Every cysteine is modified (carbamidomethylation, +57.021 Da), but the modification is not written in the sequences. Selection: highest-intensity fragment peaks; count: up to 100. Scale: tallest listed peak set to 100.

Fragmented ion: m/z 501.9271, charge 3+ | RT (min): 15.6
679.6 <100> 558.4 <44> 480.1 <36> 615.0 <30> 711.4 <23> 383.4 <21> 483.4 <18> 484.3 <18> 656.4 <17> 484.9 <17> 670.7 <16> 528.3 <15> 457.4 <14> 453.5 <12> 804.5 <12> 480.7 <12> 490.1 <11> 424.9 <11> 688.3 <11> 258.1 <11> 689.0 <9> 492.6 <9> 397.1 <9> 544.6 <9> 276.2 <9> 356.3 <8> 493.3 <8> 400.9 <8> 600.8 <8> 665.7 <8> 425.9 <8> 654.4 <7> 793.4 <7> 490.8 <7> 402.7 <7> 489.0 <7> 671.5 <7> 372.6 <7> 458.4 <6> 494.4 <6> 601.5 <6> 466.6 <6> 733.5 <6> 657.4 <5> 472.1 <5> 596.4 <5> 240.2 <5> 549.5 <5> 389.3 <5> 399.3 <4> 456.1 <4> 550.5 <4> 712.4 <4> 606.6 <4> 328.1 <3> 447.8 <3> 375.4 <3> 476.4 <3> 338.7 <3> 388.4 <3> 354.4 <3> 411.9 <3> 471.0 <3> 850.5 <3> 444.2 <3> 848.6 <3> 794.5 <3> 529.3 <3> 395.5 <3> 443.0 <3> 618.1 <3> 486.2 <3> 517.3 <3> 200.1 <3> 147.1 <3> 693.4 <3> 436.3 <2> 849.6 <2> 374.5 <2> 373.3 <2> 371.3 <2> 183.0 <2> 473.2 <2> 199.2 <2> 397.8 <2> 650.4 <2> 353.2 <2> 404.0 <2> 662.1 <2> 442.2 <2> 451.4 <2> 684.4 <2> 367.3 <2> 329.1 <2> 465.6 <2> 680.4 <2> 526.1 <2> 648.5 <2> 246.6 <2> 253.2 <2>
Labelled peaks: 147.1 (y1), 276.2 (y2), 389.3 (y3), 517.3 (y4), 654.4 (y5), 711.4 (y6), 356.3 (y6^2), 848.6 (y7), 424.9 (y7^2), 399.3 (b3), 528.3 (b4), 656.4 (b5), 793.4 (b6), 397.1 (b6^2), 850.5 (b7), 558.4 (b9^2), 615.0 (b10^2), 679.6 (b11^2), 453.5 (b11^3), 258.1 (y2-H2O), 480.1 (y8-H2O^2), 544.6 (y9-H2O^2), 529.3 (b4 M+1), 657.4 (b5 M+1), 712.4 (y6 M+1), 794.5 (b6 M+1)
Rank 1: LREEQHGHQIEK
Chance of being right: 99%
Mods: none
Monoisotopic mass: 1502.7590 Da
Explained intensity: 49%
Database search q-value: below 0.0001
Protein match: Ketol-acid reductoisomerase (NADP(+)) (ilvC, A6QIQ2)
Residues: 304-315
Species: Staphylococcus aureus

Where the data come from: The sample originates from Staphylococcus aureus subsp. aureus str. Newman. Protease used: trypsin. The fragmentation method was CID. Fragment tolerance: 0.5 m/z.